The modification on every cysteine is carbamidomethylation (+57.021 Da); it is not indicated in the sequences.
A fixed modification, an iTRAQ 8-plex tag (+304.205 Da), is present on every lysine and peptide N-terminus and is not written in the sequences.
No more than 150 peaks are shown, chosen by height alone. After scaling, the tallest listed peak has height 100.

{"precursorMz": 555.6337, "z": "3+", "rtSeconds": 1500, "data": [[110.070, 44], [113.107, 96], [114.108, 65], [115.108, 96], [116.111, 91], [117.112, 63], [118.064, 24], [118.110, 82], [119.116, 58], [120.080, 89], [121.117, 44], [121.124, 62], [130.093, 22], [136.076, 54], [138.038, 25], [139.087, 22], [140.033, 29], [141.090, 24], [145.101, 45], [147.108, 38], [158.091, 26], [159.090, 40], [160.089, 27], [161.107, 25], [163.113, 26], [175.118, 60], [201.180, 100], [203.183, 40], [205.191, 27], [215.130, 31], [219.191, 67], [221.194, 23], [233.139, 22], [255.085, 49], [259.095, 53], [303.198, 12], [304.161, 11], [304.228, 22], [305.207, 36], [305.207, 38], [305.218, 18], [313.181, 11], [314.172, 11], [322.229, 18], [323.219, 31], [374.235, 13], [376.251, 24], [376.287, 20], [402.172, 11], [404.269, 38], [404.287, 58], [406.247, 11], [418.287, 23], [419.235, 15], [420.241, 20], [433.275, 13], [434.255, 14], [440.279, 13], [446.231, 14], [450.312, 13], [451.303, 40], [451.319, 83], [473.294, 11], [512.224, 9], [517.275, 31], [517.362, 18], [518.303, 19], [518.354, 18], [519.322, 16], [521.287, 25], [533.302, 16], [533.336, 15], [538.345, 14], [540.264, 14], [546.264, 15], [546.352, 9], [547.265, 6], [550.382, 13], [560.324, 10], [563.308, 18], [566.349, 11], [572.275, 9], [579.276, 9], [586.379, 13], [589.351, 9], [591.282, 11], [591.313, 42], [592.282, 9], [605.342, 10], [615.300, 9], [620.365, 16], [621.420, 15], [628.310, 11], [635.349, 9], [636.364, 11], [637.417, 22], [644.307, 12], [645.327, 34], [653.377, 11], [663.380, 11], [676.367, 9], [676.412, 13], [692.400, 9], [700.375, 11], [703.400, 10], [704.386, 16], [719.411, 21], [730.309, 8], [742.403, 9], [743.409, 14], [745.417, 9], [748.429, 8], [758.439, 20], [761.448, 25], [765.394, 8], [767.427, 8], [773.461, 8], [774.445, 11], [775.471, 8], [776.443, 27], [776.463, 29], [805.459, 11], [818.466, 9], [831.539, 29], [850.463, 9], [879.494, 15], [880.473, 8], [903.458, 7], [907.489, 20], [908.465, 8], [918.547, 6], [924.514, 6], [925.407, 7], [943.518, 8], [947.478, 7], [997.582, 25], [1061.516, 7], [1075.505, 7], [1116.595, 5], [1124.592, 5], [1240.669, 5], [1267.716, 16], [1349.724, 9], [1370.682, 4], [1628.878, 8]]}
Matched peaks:
175.12  y1
304.16  y2
446.23  y4
517.28  y5
645.33  y6
1061.52  y10
404.29  b1
517.36  b2
719.41  b4
776.44  b5
907.49  b6
158.09  y1-NH3
628.31  y6-NH3
586.38  b3-H2O
758.44  b5-H2O
376.29  a1
879.49  a6
113.11  reporter
114.11  reporter
115.11  reporter
116.11  reporter
117.11  reporter
118.11  reporter
119.12  reporter
121.12  reporter
Likeliest peptide: VISDGMLQAAAER 99%
Mods: only the fixed ones; Chemical formula: C63[13C]7H121N20[15N]O23S; Error: -4.6 ppm; Cleavages seen: 11 of 12; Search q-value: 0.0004; Stretches of unproven order: none

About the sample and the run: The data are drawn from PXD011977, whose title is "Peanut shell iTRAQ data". Source species: Arachis hypogaea. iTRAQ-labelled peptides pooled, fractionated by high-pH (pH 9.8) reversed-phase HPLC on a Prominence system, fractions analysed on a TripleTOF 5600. The sample: run type: fraction series; material: shell; extract: high-pH reversed-phase peptide fraction; itraq channels: mixed treatment conditions. Proteolysis was carried out with trypsin. MS/MS acquired on TripleTOF 5600.